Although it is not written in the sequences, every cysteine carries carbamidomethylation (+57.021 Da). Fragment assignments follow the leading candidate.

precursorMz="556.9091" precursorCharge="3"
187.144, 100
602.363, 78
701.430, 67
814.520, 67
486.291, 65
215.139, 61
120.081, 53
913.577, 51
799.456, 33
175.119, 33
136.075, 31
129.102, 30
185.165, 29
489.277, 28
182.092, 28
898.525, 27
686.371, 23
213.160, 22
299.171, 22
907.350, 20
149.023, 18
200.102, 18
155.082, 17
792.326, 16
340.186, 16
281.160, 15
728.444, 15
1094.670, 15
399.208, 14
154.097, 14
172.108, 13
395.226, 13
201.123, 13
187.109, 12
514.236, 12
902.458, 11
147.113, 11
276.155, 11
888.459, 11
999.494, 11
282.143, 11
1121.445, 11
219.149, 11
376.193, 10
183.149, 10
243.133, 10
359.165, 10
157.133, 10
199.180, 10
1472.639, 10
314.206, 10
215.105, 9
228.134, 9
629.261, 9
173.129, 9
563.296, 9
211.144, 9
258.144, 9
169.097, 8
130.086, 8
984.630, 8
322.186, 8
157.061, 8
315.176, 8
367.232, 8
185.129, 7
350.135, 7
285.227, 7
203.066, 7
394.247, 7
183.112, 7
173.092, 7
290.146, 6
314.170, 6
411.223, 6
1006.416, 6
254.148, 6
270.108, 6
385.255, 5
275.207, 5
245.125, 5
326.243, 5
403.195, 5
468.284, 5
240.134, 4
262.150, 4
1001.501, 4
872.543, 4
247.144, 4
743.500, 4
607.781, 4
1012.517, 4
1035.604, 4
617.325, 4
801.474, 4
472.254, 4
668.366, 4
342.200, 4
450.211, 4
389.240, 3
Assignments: 120.08 immonium F, 175.12 y1, 136.08 immonium Y, 907.35 y7, 792.33 y6, 399.21 y3, 514.24 y4, 1121.45 y9, 629.26 y5, 350.14 b3, 203.07 b2, 1006.42 y8
First choice: SDFVVDVDYDDSHR (strong)
Formula: C71H101N19O28
Bond coverage: 10 of 13
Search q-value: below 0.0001
Observed mass: 1667.705 Da
Order taken from the database: S1-D2, S12-H13
Probably mixed in: QAVLVLINSR [z=2] - 200.10 b2, 262.15 y2, 299.17 b3, 376.19 y3, 489.28 y4, 602.36 y5, 701.43 y6, 913.58 y8

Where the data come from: Sample species: Schistosoma mansoni. Recorded for this sample: material: male posterior third (back end); time: adult, 45 days after mouse infection; sex: male. The peptides result from digestion with trypsin.